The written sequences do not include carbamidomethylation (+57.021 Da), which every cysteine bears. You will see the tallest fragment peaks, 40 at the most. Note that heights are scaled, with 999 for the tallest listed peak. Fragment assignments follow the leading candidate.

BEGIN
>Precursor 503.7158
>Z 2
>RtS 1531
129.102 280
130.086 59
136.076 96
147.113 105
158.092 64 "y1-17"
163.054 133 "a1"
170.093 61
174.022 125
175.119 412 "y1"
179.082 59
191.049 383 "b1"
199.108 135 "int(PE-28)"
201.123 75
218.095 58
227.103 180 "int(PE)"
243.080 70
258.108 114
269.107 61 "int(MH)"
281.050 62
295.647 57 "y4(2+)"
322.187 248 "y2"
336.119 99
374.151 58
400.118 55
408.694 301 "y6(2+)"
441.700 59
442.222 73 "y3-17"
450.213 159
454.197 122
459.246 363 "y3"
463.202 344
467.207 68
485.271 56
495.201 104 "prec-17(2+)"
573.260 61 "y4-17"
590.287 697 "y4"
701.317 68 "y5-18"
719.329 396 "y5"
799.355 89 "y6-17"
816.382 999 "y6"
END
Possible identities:
1. [Carbamyl]-M[Oxidation]PEMHFR - 99%
PTMs: carbamylation on the N-terminus and oxidation on M1; Chemical formula: C42H63N13O12S2; Theoretical neutral mass: 1005.4161 Da; Cleavages seen: 6 of 6; Measured neutral mass: 1005.417 Da

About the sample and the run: The material is from Homo sapiens. Conditions of this sample: clinical group: histologically normal; time: adult; material: monocytes; extract: basic reversed-phase peptide fractionation; method: basic reversed-phase fractionation, LTQ Orbitrap Elite; fraction: 08. The digestion used trypsin. Precursor fragmentation: HCD.